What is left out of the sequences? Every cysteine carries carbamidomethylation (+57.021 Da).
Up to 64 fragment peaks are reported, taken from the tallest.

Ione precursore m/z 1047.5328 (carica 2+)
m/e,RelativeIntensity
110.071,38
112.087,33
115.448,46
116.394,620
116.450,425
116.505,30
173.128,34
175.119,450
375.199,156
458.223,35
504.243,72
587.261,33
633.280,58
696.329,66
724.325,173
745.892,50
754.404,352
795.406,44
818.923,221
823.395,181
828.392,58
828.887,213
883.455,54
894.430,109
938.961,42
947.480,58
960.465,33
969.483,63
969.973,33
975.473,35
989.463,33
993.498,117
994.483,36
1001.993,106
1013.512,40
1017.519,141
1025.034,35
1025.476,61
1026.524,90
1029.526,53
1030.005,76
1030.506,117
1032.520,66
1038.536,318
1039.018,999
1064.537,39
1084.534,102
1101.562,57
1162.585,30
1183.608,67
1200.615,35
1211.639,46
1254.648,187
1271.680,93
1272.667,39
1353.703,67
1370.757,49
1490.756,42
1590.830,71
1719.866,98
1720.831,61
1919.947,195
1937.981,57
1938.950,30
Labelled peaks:
175.119 → y1 +R
375.199 → y3 +AE
504.243 → y4 +E
633.280 → y5 +E
1101.562 → y9
1271.680 → y11 +AV
1370.757 → y12 +V
754.404 → y13²⁺ +H
818.923 → y14²⁺ +E
883.455 → y15²⁺ +E
947.480 → y16²⁺ +Q
458.223 → b4
587.261 → b5 +E
724.325 → b6 +H
823.395 → b7 +V
894.430 → b8 +A
993.498 → b9 +V
1064.537 → b10 +A
1590.830 → b14
1719.866 → b15 +E
1919.947 → b17 +AE
960.465 → b17²⁺
1013.512 → y8-NH3
1084.534 → y9-NH3
1183.608 → y10-NH3
1254.648 → y11-NH3
1353.703 → y12-NH3
1490.756 → y13-NH3
745.892 → y13-NH3²⁺
938.961 → y16-NH3²⁺
173.128 → a2
696.329 → a6
1038.536 → parent-H2O²⁺
1039.018 → parent-NH3²⁺
110.071 → immonium H
112.087 → immonium R-NH3
Likeliest peptide: SLQEEHVAVAQLREEAER (confidence 99%)
Mods: none
Error: +0.4 ppm
Matched intensity: 64%
Cleavages seen: 13 of 17
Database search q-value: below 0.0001
Protein match: Plectin (PLEC, Q15149)
Protein positions: 1732-1749
Observed mass: 2093.051 Da
Order not fixed by the main ion series: S1-L2, Q11-R13, A16-E17

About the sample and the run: The sample was obtained from Homo sapiens. Digested with trypsin. Spectra from Q Exactive HF.